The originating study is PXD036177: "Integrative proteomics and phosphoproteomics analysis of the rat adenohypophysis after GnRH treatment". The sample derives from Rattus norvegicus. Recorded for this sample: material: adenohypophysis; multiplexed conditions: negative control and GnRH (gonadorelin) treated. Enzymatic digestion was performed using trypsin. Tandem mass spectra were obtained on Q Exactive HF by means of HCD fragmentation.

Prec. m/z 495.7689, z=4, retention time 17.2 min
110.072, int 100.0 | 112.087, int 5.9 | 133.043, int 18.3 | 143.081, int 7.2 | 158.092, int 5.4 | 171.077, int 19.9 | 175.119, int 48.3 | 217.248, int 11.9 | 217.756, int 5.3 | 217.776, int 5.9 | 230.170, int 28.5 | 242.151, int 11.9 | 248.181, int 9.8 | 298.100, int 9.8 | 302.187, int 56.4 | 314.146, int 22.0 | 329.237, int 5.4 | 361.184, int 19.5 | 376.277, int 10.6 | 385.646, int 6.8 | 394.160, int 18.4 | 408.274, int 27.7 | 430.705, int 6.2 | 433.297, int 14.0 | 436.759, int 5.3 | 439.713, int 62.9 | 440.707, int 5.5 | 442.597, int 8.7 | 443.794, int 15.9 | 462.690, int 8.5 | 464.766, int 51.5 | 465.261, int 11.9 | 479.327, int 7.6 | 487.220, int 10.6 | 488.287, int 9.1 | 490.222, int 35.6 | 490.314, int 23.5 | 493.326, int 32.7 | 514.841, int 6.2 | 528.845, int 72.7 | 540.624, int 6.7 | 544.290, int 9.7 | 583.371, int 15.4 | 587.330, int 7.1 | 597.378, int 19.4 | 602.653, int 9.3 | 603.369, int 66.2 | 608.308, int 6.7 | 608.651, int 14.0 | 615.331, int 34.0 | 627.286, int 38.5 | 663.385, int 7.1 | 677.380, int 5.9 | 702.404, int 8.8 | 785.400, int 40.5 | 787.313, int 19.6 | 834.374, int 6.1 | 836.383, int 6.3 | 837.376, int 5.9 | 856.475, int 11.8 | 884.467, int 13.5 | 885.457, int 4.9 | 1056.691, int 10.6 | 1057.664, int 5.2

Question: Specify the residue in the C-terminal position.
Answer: R = arginine.

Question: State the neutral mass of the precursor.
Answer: Multiplying (m/z − 1.00728) by 4 gives a neutral mass of 1979.046 Da.

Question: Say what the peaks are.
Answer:
immonium H	110.072
immonium R-NH3	112.087
immonium C(cam)	133.043
y1-NH3	158.092
y1	175.119
whole tag	230.170
int. AVA	242.151
int. HC[Carbamidomethyl]	298.100
y5++	314.146
y3	361.184
y6-NH3++	385.646
y6++	394.160
b3++	408.274
b4++	443.794
y7++	462.690
y4	490.222
b5++	493.326
b6++	528.845
b10+++	540.624
b7++	597.378
b12+++	602.653
y5	627.286
b8++	677.380
y6	787.313
b6	1056.691

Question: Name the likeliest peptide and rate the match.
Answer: [TMT6plex]-LK[TMT6plex]DAVAHC[Carbamidomethyl]HEADR
Match confidence: very high
Alternative assignments: -